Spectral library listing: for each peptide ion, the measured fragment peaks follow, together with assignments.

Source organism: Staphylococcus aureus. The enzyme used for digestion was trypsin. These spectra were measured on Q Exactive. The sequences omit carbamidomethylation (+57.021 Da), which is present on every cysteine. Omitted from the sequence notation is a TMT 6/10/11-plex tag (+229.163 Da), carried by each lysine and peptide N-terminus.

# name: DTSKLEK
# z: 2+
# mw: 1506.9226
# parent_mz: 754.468
155.126 <76>
173.150 <58>
175.156 <36>
186.153 <21>
188.159 <34>
229.166 <15>
230.170 <541> [intact tag]
248.180 <31>
273.212 <24>
313.243 <17>
345.196 <159> [b1]
376.275 <276> [y1]
418.250 <32> [a2]
446.244 <62> [b2]
502.312 <24> [b5++]
505.318 <113> [y2]
531.849 <67> [y5++]
533.277 <41> [b3]
552.836 <22>
560.359 <36>
566.834 <90> [b6++]
573.368 <18> [y6-H2O++]
575.839 <105>
581.872 <21>
618.401 <133> [y3]
639.886 <36>
659.428 <16> [int. TSKL]
723.449 <26>
731.463 <28>
733.408 <13>
739.461 <30>
788.472 <22>
845.492 <14>
862.538 <49> [a4]
872.521 <17> [b4-H2O]
890.533 <169> [b4]
934.572 <20>
974.536 <25>
975.642 <55>
975.668 <28>
1003.617 <121> [b5]
1005.613 <50>
1062.691 <74> [y5]
1104.667 <40> [a6]
1123.648 <14>
1132.660 <223> [b6]
1149.681 <18>
1150.671 <130>
1163.739 <1000> [y6]
1191.672 <33>
1193.676 <40>
1195.680 <16>
1197.697 <30>
1199.689 <39>
1260.759 <42>
1278.766 <230>
1305.774 <17>
1320.777 <19>
1331.793 <34>
1332.780 <156>
1335.791 <94>
1349.802 <734>
1463.904 <146>
1489.918 <293>
Probability correct: 0.99

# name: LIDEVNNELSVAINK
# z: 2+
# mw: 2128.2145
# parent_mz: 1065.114
173.149 <41>
175.156 <28>
186.153 <25>
188.159 <37>
229.093 <25> [int. NN]
230.170 <1000> [intact tag]
313.243 <38>
315.259 <223> [a1]
330.269 <27>
343.254 <521> [b1]
358.135 <35> [int. NNE]
376.275 <323> [y1]
428.343 <64> [a2]
456.338 <250> [b2]
473.292 <48> [y2-NH3]
473.365 <31>
490.318 <462> [y2]
507.277 <33>
571.364 <747> [b3]
603.402 <271> [y3]
672.412 <114> [a4]
674.439 <448> [y4]
700.407 <471> [b4]
739.419 <29>
771.480 <70> [a5]
773.507 <129> [y5]
799.475 <262> [b5]
860.539 <230> [y6]
869.968 <26>
885.522 <28> [a6]
913.518 <149> [b6]
973.623 <128> [y7]
999.568 <26> [a7]
1027.561 <117> [b7]
1056.607 <137> [prec-NH3++]
1102.667 <52> [y8]
1128.608 <43> [a8]
1139.579 <38> [b8-NH3]
1156.604 <223> [b8]
1216.709 <52> [y9]
1269.687 <108> [b9]
1313.728 <32> [y10-NH3]
1321.684 <25>
1330.752 <83> [y10]
1338.710 <68> [b10-H2O]
1356.720 <81> [b10]
1429.821 <36> [y11]
1437.777 <56> [b11-H2O]
1455.790 <34> [b11]
1526.826 <61> [b12]
1541.847 <29> [y12-NH3]
1558.863 <45> [y12]
1640.915 <44>
1673.891 <31> [y13]
1674.892 <64>
1739.930 <65>
1754.950 <35>
1787.975 <51>
1901.060 <24>
1955.076 <27>
1972.099 <72>
2085.199 <26>
2095.185 <24>
2113.197 <292>
Probability correct: 0.99

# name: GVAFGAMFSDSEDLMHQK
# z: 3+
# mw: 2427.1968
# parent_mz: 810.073
102.055 <29> [E immonium]
104.053 <295> [M immonium]
110.072 <563> [H immonium]
120.081 <618> [F immonium]
155.093 <50>
203.066 <54> [int. SD]
217.082 <53> [int. SE]
230.170 <321> [intact tag]
235.107 <34> [int. FS]
248.181 <41>
251.121 <36>
266.125 <73> [int. HQ]
269.106 <95> [int. MH]
276.134 <40> [int. AFG]
287.191 <104> [b1]
290.098 <31> [int. SDS]
314.098 <42> [int. DSE-H2O]
332.109 <111> [int. DSE]
332.124 <30> [int. FSD-H2O]
350.134 <39> [int. FSD]
358.265 <119> [a2]
376.275 <589> [y1]
386.260 <222> [b2]
429.302 <36> [a3]
447.135 <41> [int. DSED]
457.297 <294> [b3]
459.239 <30>
473.328 <30>
486.324 <80> [y2-H2O]
487.306 <179> [y2-NH3]
504.334 <880> [y2]
516.157 <39>
534.167 <58>
572.324 <47>
576.370 <60> [a4]
604.365 <226> [b4]
606.355 <75>
641.393 <1000> [y3]
661.386 <442> [b5]
681.236 <40>
685.408 <81>
704.428 <152> [a6]
732.424 <969> [b6]
772.432 <359> [y4]
798.491 <42>
835.469 <76> [a7]
863.463 <731> [b7]
885.518 <133> [y5]
927.535 <36>
982.538 <45> [y6-H2O]
1000.544 <130> [y6]
1010.533 <214> [b8]
1097.564 <94> [b9]
1129.589 <41> [y7]
1212.593 <136> [b10]
1216.618 <102> [y8]
1299.623 <36> [b11]
1331.644 <40> [y9]
1418.677 <70> [y10]
1543.693 <156> [b13]
1576.981 <62>
1656.778 <38> [b14]
1787.821 <29> [b15]
1803.078 <52>
Probability correct: 0.99

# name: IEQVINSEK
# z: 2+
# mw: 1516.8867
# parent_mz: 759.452
110.071 <48>
136.076 <43>
159.092 <24>
173.150 <51>
175.119 <41>
175.156 <30>
186.153 <25>
188.159 <54>
229.167 <23>
230.170 <1000> [intact tag]
243.108 <22>
248.180 <28>
258.108 <28> [int. EQ]
258.160 <28>
315.259 <259> [a1]
330.269 <20>
339.166 <21> [int. EQV-H2O]
343.254 <321> [b1]
357.176 <27> [int. EQV]
376.275 <395> [y1]
400.275 <27>
444.301 <76> [a2]
463.308 <26>
471.314 <42>
472.297 <369> [b2]
489.323 <34>
505.318 <99> [y2]
564.355 <56>
572.361 <86> [a3]
574.340 <21> [y3-H2O]
592.350 <228> [y3]
600.355 <494> [b3]
616.352 <26>
671.428 <134> [a4]
673.385 <32>
677.439 <37>
687.415 <20>
689.367 <56> [y4-NH3]
699.423 <449> [b4]
706.392 <376> [y4]
717.359 <20>
750.445 <112> [prec-H2O++]
784.516 <29> [a5]
790.523 <30>
812.507 <252> [b5]
819.476 <379> [y5]
898.556 <29> [a6]
901.572 <21>
918.544 <175> [y6]
926.550 <157> [b6]
1013.580 <68> [b7]
1028.591 <19> [y7-H2O]
1029.577 <61> [y7-NH3]
1046.604 <164> [y7]
1114.631 <27> [a8]
1124.617 <29> [b8-H2O]
1142.626 <116> [b8]
1157.635 <48> [y8-H2O]
1160.635 <61>
1175.645 <319> [y8]
1288.731 <113>
1342.747 <79>
1359.769 <272>
1500.867 <240>
Probability correct: 0.99